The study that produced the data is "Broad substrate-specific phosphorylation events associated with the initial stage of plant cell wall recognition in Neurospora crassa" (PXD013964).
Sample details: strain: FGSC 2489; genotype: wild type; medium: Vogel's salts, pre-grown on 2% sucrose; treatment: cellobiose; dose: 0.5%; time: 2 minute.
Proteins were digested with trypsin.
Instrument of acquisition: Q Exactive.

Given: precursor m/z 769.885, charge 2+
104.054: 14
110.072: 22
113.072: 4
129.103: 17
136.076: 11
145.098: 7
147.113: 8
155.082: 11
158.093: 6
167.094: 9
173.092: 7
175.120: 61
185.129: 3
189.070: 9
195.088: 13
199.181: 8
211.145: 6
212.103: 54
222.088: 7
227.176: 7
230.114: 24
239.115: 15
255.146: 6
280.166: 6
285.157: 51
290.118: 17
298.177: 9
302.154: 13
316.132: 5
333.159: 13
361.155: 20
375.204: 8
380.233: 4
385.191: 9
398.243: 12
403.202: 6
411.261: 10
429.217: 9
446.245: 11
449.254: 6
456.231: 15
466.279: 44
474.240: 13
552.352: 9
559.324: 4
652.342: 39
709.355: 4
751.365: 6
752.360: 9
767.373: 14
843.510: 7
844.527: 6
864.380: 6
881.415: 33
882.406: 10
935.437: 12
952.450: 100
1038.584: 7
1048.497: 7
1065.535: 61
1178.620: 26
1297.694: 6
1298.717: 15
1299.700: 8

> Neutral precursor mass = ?
Applying (m/z − 1.00728) × 2 yields 1537.755 Da.

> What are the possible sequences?
1. ATGMLIANDADYKR 0.99

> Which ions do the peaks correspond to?
175.120 is y1, 466.279 is y3, 652.342 is y5, 767.373 is y6, 881.415 is y7, 952.450 is y8, 1065.535 is y9, 1178.620 is y10, 173.092 is b2, 230.114 is b3, 361.155 is b4, 474.240 is b5, 158.093 is y1-NH3, 449.254 is y3-NH3, 864.380 is y7-NH3, 155.082 is b2-H2O, 212.103 is b3-H2O, 456.231 is b5-H2O, 145.098 is a2, 333.159 is a4, 446.245 is a5, 185.129 is int(IA), 189.070 is int(GM), 199.181 is int(LI-CO), 227.176 is int(LI), 290.118 is int(TGM), 302.154 is int(GML), 403.202 is int(TGML), 104.054 is immonium M, 136.076 is immonium Y

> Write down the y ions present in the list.
y1, y3, y5, y6, y7, y8, y9 and y10.

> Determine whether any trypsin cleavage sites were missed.
n = 1; after K13.

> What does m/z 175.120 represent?
The peak at m/z 175.120 is assigned to y1, which represents the last residue (R), charge 1+.